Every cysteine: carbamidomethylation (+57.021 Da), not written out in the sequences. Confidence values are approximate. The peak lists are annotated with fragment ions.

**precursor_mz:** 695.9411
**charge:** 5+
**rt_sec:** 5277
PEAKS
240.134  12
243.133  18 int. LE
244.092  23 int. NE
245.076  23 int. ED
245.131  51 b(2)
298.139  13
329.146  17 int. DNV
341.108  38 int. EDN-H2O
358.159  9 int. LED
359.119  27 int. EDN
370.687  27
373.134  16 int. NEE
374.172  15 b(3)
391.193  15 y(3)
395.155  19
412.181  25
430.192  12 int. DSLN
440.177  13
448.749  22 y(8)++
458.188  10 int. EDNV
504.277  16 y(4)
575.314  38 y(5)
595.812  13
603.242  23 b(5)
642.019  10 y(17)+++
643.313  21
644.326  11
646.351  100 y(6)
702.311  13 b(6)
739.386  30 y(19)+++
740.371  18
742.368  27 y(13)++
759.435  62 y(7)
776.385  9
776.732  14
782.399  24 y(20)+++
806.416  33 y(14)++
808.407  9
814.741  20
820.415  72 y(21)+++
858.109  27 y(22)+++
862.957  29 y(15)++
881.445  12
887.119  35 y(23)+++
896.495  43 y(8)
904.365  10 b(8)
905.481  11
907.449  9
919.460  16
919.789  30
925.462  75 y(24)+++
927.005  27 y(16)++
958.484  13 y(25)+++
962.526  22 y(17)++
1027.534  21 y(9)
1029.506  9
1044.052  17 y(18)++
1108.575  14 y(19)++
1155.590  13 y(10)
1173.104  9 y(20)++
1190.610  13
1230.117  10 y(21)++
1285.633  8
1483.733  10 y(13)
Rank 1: MLEDNVDSLNEEYAKLKAQEQMHLAALSER [secure]
Modified residues: none
Explained intensity: 77%
Bonds covered: 23 of 29
From protein: Kinesin heavy chain (P21613)

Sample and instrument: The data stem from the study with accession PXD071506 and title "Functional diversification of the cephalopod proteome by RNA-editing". Organisms in this study: Homo sapiens and Doryteuthis pealeii. Protease: trypsin. The instrument in this experiment was Orbitrap Exploris 480; ions were fragmented by HCD.